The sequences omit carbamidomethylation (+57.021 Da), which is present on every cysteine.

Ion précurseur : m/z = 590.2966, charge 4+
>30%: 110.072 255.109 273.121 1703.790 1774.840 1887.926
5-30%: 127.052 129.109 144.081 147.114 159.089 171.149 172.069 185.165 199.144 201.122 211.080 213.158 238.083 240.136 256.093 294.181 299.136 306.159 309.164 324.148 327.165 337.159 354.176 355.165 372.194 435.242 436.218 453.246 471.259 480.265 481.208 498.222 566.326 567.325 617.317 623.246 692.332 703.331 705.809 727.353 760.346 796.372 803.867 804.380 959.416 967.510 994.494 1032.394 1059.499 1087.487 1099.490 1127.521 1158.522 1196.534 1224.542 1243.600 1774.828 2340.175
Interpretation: NGTVVLAPSNPRDEYQHWFK (secure, 99%)
Mods: none | Precursor mass error: +0.9 ppm | Explained intensity: 58% | Bond coverage: 13 of 19 | Order taken from the database: N1-G2, P11-Q16
Assignments: 147.11 is y1, 294.18 is y2, 480.27 is y3, 617.32 is y4, 309.16 is y4++, 703.33 is y10++, 760.35 is y11++, 803.87 is y12++, 1703.79 is y13, 1774.83 is y14, 1887.93 is y15, 172.07 is b2, 273.12 is b3, 372.19 is b4, 471.26 is b5, 255.11 is b3-H2O, 256.09 is b3-NH3, 354.18 is b4-H2O, 355.17 is b4-NH3, 453.25 is b5-H2O, 566.33 is b6-H2O, 567.33 is b6-NH3, 171.15 is internal VV-CO, 185.17 is internal VL-CO, 199.14 is internal VV, 201.12 is internal TV, 213.16 is internal VL, 299.14 is internal PSN, 324.15 is internal HW, 110.07 is imm. H, 159.09 is imm. W

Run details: Experimental condition: organism: Hordeum vulgare; strain: Golden Promise; material: embryo; extract: phosphopeptide enrichment (HAMMOC, titania). Enzymatic digestion was performed using trypsin. Instrument for these spectra: TripleTOF 5600.